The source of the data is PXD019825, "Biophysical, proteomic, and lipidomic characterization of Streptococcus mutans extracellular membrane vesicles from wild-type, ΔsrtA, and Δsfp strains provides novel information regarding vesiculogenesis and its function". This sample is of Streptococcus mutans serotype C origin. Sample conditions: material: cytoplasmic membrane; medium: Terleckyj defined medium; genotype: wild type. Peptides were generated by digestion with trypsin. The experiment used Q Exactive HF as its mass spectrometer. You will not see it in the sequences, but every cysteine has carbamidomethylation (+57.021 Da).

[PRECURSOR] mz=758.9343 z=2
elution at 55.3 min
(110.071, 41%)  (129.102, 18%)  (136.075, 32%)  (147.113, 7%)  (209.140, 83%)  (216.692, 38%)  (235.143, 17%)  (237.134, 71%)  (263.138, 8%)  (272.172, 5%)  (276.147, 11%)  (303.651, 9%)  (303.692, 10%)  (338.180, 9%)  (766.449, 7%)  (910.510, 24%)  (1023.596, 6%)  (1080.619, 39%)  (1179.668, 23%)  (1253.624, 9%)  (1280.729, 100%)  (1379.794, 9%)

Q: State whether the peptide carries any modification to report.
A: No.

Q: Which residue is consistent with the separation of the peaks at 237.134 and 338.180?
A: Gap of 101.046 observed, consistent with residue mass 101.048 for threonine (T).

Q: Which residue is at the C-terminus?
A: R, arginine.

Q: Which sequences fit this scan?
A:
1. HVTVGLGSPINGIPR: 0.99

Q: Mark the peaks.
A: H immonium 110.071, a2 209.140, b2 237.134, y2 272.172, b3 338.180, y7 766.449, y9 910.510, y10 1023.596, y11 1080.619, y12 1179.668, y13 1280.729, y14 1379.794

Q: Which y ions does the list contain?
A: y2, y7, y9, y10, y11, y12, y13 and y14.

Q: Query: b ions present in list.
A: b2 and b3.

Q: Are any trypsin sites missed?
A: Zero.

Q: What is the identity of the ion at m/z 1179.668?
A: The signal at m/z 1179.668 corresponds to y12, namely the last 12 residues (VGLGSPINGIPR), charge 1+.